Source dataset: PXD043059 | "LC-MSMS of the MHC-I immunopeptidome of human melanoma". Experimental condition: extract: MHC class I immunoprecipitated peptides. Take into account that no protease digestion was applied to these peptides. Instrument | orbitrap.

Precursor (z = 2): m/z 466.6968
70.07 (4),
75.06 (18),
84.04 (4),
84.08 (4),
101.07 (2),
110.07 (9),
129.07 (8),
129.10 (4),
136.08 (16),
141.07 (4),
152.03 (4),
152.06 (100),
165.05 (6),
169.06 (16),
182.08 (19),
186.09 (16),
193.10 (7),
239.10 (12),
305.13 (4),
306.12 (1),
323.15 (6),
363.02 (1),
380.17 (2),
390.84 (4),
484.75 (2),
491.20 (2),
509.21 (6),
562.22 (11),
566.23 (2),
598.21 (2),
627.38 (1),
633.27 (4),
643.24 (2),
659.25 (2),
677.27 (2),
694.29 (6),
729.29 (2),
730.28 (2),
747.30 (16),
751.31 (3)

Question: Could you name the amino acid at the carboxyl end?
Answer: Y = tyrosine.

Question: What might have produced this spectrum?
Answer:
#1 GQNAHGEGY	0.99

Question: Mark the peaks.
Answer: 182.08 -> y1, 136.08 -> imm(Y), 169.06 -> b2-NH3, 186.09 -> b2, 747.30 -> y7, 239.10 -> y2, 562.22 -> y5, 110.07 -> imm(H), 323.15 -> int NAH, 694.29 -> b7, 84.04 -> imm(E-H2O), 633.27 -> y6, 751.31 -> b8, 730.28 -> y7-NH3, 677.27 -> b7-NH3, 380.17 -> int NAHG, 729.29 -> y7-H2O, 101.07 -> imm(Q), 491.20 -> b5-NH3

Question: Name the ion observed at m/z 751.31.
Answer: m/z 751.31 represents b8, namely the first 8 residues (GQNAHGEG), charge 1+.

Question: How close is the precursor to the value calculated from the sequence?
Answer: The deviation from the calculated m/z of 466.6965 is +0.7 ppm.

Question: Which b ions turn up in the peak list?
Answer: b2, b7 and b8.

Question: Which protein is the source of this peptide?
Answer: Dyslexia-associated protein KIAA0319-like protein (KIAA0319L, Q8IZA0), residues 385 to 393.